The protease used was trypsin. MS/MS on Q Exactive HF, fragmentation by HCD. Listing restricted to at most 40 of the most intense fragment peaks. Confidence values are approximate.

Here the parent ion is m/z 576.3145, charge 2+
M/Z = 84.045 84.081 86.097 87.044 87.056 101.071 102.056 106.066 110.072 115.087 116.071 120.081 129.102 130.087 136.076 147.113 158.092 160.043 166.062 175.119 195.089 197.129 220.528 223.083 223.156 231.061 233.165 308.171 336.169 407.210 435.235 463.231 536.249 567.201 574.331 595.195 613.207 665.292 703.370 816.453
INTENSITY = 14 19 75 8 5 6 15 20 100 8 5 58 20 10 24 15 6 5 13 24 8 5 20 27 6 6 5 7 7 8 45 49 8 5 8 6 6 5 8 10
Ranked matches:
- (+27.99)-HGLLESAVAAR | 80%
Assignments: H immonium at 110.072; L/I immonium at 86.097; b2 at 223.083; y1 at 175.119; E immonium at 102.056; E-H2O immonium at 84.045; b1 at 166.062; y8 at 816.453; a2 at 195.089; y7 at 703.370; y6 at 574.331; b3 at 336.169; a3 at 308.171; y1-NH3 at 158.092